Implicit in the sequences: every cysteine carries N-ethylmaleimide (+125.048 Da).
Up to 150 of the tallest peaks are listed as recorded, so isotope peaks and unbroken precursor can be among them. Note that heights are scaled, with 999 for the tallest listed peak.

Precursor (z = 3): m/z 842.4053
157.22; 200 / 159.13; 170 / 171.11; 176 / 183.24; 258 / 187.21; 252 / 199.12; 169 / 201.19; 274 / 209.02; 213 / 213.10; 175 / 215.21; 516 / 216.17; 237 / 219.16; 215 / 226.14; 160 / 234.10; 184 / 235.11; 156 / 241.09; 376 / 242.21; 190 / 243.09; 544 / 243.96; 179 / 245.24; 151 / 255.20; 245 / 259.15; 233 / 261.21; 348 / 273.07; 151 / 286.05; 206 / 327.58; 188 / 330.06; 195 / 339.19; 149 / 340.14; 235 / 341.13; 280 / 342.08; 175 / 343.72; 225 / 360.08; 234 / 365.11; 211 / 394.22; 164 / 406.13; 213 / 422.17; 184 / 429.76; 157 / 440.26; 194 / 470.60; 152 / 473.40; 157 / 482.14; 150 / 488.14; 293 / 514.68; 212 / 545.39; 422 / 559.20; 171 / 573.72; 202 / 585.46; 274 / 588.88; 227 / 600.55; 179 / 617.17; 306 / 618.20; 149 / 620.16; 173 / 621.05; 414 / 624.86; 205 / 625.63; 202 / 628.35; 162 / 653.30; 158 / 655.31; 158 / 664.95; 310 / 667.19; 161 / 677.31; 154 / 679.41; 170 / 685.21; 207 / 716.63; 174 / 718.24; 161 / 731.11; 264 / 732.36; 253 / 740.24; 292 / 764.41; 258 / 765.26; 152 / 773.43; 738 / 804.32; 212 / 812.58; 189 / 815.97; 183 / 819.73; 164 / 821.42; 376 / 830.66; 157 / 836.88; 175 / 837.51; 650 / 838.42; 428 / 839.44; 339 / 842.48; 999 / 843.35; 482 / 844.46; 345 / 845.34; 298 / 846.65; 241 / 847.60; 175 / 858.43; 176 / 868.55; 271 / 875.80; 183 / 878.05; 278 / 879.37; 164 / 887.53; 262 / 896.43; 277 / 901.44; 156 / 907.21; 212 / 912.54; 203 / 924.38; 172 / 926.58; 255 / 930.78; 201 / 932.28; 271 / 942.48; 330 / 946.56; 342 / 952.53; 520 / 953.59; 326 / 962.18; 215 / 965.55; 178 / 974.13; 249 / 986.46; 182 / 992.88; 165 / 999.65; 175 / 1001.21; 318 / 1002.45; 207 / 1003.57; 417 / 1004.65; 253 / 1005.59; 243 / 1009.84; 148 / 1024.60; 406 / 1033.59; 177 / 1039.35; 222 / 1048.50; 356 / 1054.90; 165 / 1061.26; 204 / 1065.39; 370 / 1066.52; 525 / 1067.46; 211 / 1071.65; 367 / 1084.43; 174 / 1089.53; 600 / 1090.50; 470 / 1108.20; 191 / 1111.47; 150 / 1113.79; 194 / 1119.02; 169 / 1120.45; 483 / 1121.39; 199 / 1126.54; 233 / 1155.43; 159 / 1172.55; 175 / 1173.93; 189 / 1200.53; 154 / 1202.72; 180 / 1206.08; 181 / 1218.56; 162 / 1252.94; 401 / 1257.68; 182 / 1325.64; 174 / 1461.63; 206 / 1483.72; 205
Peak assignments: [(365.11, "y3 +M(ox)AK"), (837.51, "y7"), (952.53, "y8 +D"), (261.21, "b2 +(ac)-AF"), (1089.53, "b9"), (545.39, "b9++"), (1202.72, "b10 +L"), (731.11, "b12++ +EE"), (1024.60, "b17++"), (838.42, "y7 13C"), (953.59, "y8 13C"), (1090.50, "b9 13C")]
Best hit: (ac)-AFKDIDIEDLEELDPDFIM(ox)AK (prob. 80%)
Measured neutral mass: 2524.194 Da

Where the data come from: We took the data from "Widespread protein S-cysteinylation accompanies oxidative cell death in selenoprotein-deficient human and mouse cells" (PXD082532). Species in the dataset: Homo sapiens and Mus musculus. Sample conditions: extract: in-gel tryptic digest. The protease here was trypsin. Acquisition: HCD on Orbitrap Fusion Lumos. Fragments were measured at unit resolution, so match them within 0.5 m/z.